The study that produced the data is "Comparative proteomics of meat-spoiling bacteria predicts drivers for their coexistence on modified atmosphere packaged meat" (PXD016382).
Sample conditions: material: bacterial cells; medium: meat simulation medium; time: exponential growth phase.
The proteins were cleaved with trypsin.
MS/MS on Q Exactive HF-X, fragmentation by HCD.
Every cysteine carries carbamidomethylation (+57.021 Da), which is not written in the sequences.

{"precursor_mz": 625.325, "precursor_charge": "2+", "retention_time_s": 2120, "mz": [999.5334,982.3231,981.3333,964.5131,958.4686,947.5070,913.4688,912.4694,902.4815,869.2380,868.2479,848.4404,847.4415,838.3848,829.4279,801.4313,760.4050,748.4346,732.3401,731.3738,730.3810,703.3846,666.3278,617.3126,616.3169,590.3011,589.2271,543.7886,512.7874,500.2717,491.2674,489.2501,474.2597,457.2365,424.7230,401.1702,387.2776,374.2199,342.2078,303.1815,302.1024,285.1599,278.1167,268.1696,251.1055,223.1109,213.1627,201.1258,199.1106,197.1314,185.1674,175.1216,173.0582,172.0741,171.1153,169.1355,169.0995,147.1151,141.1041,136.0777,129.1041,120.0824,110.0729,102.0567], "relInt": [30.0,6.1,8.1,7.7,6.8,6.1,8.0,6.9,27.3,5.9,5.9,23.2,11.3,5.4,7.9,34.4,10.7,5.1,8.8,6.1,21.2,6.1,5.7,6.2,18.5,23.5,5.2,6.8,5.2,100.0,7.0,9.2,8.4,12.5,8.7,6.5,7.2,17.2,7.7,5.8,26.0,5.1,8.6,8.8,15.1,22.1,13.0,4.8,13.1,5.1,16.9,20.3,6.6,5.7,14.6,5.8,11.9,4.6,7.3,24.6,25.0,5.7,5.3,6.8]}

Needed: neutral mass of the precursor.
The calculation (m/z − 1.00728) × 2 returns 1248.635 Da.

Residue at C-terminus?
R, that is, arginine.

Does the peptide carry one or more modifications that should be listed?
Negative.

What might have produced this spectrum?
YSPTANNDLVR
Reliability: high, 90%
Next best: -

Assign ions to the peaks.
500.27: y9 2+; 801.43: y7; 999.53: y9; 902.48: y8; 136.08: Y immonium; 223.11: a2; 175.12: y1; 616.32: precursor-H2O 2+; 185.17: LV-CO internal; 251.11: b2; 171.12: PT-CO internal; 199.11: PT internal; 213.16: LV internal; 387.28: y3; 491.27: y9-H2O 2+; 543.79: y10 2+

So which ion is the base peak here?
The identity of the m/z 500.2717 peak is y9 2+: the last 9 residues (PTANNDLVR), charge 2+.